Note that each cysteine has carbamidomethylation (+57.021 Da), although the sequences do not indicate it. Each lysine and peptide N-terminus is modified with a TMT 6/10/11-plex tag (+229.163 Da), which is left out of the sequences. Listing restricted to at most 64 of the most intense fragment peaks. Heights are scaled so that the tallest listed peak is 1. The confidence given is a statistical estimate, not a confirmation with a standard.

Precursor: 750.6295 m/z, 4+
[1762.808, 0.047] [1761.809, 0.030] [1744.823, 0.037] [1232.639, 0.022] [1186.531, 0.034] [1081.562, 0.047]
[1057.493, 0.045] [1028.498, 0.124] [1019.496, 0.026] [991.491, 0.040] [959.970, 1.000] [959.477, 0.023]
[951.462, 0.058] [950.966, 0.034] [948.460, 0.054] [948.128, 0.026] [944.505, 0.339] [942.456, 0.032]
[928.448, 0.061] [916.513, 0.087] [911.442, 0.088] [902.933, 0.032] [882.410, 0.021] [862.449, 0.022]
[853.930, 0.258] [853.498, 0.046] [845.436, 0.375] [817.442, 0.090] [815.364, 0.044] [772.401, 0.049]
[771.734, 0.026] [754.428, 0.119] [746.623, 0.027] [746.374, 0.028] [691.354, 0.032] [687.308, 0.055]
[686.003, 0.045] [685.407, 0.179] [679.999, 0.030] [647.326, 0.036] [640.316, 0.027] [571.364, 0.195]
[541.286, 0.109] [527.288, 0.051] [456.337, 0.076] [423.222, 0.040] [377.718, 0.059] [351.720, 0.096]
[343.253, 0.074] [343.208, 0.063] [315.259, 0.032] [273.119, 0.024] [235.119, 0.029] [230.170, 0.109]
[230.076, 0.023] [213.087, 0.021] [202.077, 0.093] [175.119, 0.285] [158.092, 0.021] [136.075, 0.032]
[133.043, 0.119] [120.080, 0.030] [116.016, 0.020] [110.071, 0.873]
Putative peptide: IIDNCVHPDYKEELQSYFDR (0.99)
Mods: only the fixed ones | Precursor mass error: -0.4 ppm | Bonds covered: 16 of 19 | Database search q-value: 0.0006 | Measured neutral mass: 2998.489 Da | Order not fixed by the main ion series: S16-D19
Interpreted peaks: 175.12 y(1), 687.31 y(5), 815.36 y(6), 928.45 y(7), 1057.49 y(8), 1186.53 y(9), 772.40 y(10)++, 853.93 y(11)++, 911.44 y(12)++, 959.97 y(13)++, 640.32 y(13)+++, 1028.50 y(14)++, 686.00 y(14)+++, 343.25 b(1), 456.34 b(2), 571.36 b(3), 685.41 b(4), 845.44 b(5), 944.51 b(6), 1081.56 b(7), 541.29 b(7)++, 647.33 b(9)++, 691.35 b(13)+++, 771.73 b(15)+++, 942.46 b(19)+++, 158.09 y(1)-NH3, 273.12 y(2)-NH3, 902.93 y(12)-NH3++, 950.97 y(13)-H2O++, 951.46 y(13)-NH3++, 1019.50 y(14)-H2O++, 315.26 a(1), 817.44 a(5), 916.51 a(6), 746.37 precursor-NH3++++, 213.09 internal PD, 230.08 internal DN, 235.12 internal HP, 862.45 internal PDYKE, 991.49 internal PDYKEE, 110.07 Imm-H, 120.08 Imm-F, 133.04 Imm-C(cam), 136.08 Imm-Y, 230.17 tag ion, 746.62 precursor-NH3++++ isotope

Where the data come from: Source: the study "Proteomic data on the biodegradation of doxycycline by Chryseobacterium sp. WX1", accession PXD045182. The biological material was derived from Chryseobacterium sp. P567. Experimental condition: strain: WX1; material: cells; time: 24 h; medium: doxycycline degradation medium. Cleaved with trypsin. Mass spectrometer: Orbitrap Exploris 480. Fragmentation method: HCD.